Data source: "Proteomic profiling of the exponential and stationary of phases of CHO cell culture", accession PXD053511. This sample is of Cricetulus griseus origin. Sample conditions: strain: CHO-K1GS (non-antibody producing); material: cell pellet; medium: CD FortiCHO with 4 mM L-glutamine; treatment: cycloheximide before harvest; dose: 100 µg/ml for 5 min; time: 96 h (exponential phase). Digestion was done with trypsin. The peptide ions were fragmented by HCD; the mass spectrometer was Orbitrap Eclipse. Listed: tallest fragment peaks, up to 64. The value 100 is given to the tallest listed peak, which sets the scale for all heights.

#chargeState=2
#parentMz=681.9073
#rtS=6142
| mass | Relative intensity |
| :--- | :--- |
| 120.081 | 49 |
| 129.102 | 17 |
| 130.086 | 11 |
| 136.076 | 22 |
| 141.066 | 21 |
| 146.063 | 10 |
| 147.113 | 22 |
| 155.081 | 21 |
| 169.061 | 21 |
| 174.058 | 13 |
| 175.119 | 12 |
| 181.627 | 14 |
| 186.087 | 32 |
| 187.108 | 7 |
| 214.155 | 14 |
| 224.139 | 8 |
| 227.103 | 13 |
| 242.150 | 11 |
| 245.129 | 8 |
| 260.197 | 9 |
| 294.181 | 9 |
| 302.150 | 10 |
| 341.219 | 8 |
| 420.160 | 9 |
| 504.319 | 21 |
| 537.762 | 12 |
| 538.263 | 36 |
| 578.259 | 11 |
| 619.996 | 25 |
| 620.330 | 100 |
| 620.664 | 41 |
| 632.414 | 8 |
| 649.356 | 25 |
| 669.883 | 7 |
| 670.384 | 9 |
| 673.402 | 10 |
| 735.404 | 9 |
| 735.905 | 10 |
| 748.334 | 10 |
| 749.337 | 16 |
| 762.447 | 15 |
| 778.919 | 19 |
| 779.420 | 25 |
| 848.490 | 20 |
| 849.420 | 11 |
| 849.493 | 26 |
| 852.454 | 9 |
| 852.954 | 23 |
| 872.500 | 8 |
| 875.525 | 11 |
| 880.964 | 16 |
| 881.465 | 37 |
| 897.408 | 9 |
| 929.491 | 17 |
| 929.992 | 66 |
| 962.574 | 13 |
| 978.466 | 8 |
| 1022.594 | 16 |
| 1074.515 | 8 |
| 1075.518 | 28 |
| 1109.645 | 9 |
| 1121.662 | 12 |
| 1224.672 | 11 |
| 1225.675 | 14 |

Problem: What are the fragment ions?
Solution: 147.113 -> y(1) +K, 260.197 -> y(2) +L, 649.356 -> y(5) +PEY, 762.447 -> y(6) +L, 875.525 -> y(7) +L, 1022.594 -> y(8) +F, 1121.662 -> y(9) +V, 242.150 -> b(2) +QL, 341.219 -> b(3) +V, 129.102 -> y(1)-H2O, 130.086 -> y(1)-NH3, 224.139 -> b(2)-H2O, 214.155 -> a(2), 120.081 -> Imm-F, 136.076 -> Imm-Y

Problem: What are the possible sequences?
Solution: QLVFLLPEYLK
Posterior probability: 99%
Next best: -

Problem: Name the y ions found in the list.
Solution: y1, y2, y5, y6, y7, y8 and y9.